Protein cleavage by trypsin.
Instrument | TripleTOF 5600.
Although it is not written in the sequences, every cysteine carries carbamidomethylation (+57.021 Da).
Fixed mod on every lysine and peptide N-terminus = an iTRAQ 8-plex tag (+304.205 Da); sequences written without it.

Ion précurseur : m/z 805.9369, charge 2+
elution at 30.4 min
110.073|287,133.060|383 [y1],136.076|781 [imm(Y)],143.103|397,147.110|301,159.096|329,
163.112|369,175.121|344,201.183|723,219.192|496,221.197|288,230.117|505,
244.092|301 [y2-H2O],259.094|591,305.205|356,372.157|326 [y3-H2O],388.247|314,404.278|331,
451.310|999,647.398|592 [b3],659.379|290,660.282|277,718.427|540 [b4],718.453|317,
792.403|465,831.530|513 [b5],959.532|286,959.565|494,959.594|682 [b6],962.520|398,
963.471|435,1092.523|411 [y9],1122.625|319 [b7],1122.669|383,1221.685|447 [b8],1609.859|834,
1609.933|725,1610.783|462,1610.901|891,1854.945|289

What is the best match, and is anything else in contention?
TLQALQYVQEN
Estimated confidence: 99%

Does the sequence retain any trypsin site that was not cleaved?
No.

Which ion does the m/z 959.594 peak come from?
Peak at m/z 959.594, assigned b6: the first 6 residues (TLQALQ), charge 1+.

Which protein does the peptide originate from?
thioredoxin-dependent peroxiredoxin (Ahy_A02g005667, A0A445E7Y2), residues 228 to 238 (shared; other genes: 2).

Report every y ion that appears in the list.
y1 and y9.